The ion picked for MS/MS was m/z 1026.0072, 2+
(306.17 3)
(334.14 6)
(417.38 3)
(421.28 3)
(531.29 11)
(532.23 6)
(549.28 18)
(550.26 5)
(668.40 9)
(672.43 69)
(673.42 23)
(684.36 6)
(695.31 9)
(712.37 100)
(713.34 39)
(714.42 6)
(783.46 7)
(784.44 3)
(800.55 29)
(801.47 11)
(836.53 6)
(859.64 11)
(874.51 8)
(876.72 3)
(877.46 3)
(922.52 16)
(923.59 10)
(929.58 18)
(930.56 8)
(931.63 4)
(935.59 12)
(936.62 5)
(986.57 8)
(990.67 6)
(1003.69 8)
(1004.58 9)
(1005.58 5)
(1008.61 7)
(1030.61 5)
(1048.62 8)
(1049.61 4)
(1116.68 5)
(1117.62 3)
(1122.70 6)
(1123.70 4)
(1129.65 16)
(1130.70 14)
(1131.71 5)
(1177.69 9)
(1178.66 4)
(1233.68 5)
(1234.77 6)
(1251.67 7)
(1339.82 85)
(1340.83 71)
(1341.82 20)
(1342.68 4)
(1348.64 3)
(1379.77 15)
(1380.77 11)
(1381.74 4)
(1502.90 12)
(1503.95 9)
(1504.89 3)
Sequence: [Carbamidomethyl]-FESQYPIVTEQPSAEIR
Match probability: 0.65
Next best: FE[Carbamidomethyl]SQYPIVTEQPSAEIR (prob. 0.10)
The site of the modification is ambiguous.
Ion assignments, taking the likeliest candidate:
* 306.17 = a2
* 334.14 = b2
* 417.38 = y3
* 421.28 = b3
* 531.29 = b4-18
* 549.28 = b4
* 550.26 = b4 isotope
* 672.43 = y6
* 673.42 = y6 isotope
* 684.36 = a5
* 695.31 = b5-17
* 712.37 = b5
* 713.34 = b5 isotope
* 783.46 = y7-17
* 784.44 = y7-17 isotope
* 800.55 = y7
* 801.47 = y7 isotope
* 859.64 = y15(2+)
* 922.52 = b7
* 923.59 = b7 isotope
* 929.58 = y8
* 930.56 = y8 isotope
* 1003.69 = b8-18
* 1004.58 = b8-17
* 1005.58 = b8-17 isotope
* 1030.61 = y9
* 1122.70 = b9
* 1123.70 = b9 isotope
* 1129.65 = y10
* 1130.70 = y10 isotope
* 1233.68 = b10-18
* 1234.77 = b10-17
* 1251.67 = b10
* 1339.82 = y12
* 1340.83 = y12 isotope
* 1379.77 = b11
* 1380.77 = b11 isotope
* 1502.90 = y13
* 1503.95 = y13 isotope

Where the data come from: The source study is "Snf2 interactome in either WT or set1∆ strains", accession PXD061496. Sample origin: Saccharomyces cerevisiae. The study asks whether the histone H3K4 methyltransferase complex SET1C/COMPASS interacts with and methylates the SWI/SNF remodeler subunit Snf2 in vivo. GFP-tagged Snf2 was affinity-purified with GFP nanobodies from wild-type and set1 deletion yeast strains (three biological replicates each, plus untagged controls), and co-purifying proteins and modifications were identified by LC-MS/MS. Conditions of this sample: material: Snf2-GFP affinity purification; extract: GFP nanobody pull-down, in-gel trypsin digest. Protein digestion was performed with trypsin. These spectra were measured on Orbitrap Fusion. Fragment tolerance: 0.5 m/z.